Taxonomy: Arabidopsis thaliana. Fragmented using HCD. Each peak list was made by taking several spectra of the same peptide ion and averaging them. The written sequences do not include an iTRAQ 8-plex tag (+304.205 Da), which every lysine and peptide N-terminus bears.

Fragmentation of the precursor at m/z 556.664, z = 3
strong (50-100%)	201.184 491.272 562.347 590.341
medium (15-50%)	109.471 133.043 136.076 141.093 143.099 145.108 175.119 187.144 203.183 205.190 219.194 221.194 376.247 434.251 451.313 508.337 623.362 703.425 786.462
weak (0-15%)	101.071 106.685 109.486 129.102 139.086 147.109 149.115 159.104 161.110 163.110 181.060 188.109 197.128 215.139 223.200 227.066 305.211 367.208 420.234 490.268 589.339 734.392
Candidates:
1. EGVITIQDGK (0.99)
Modified residues: only the fixed ones
Elemental formula: C59[13C]14H126N18[15N]2O23
Calculated monoisotopic mass: 1666.9715 Da
Intensity explained: 52%
Order taken from the database: T5-Q7
Assignments: 590.341 (b3), 491.272 (b2), 562.347 (a3), 434.251 (b1), 187.144 (int(IT-CO)), 508.337 (y2), 703.425 (b4), 786.462 (b5-H2O), 451.313 (y1), 623.362 (y3), 197.128 (int(IT-H2O)), 101.071 (imm Q), 305.211 (whole tag), 215.139 (int(IT)), 367.208 (y4-H2O²⁺), 734.392 (y4-NH3)